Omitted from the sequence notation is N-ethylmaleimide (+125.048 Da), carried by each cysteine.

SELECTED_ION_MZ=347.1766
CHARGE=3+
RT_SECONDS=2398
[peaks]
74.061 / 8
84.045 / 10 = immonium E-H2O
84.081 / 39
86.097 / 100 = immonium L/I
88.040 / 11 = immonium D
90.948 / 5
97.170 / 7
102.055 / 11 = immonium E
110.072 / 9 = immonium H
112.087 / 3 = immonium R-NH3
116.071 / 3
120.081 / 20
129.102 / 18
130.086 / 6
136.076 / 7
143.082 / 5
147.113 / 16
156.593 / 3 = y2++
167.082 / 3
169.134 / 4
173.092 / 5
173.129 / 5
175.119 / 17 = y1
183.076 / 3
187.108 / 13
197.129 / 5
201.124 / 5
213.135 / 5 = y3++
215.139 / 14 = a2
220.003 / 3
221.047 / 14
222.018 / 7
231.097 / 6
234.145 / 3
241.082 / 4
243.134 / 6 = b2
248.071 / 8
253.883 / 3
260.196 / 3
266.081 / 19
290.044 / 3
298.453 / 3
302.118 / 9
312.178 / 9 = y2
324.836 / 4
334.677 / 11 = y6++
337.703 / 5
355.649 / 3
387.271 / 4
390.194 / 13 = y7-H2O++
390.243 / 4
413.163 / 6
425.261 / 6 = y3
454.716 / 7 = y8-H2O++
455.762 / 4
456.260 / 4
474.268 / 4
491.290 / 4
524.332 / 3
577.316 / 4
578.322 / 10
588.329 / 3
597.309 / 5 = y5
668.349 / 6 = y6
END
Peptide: LEEAGDLHR [99%]
Modifications: none
Formula: C43H70N14O16
Precursor error: -1.4 ppm
Matched intensity: 43%
Backbone bonds with an ion: 6 of 8
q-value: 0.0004
Protein match: Spectrin beta chain (beta-Spec, Q00963)
Location: 1055-1063
Species: Drosophila melanogaster

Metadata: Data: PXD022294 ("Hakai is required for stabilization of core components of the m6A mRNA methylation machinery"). The sample derives from Drosophila melanogaster. Sample details: strain: S2R+; material: cells; genotype: control knockdown (lacZ dsRNA). Proteolysis was carried out with trypsin. The instrument in this experiment was Q Exactive Plus; ions were fragmented by HCD.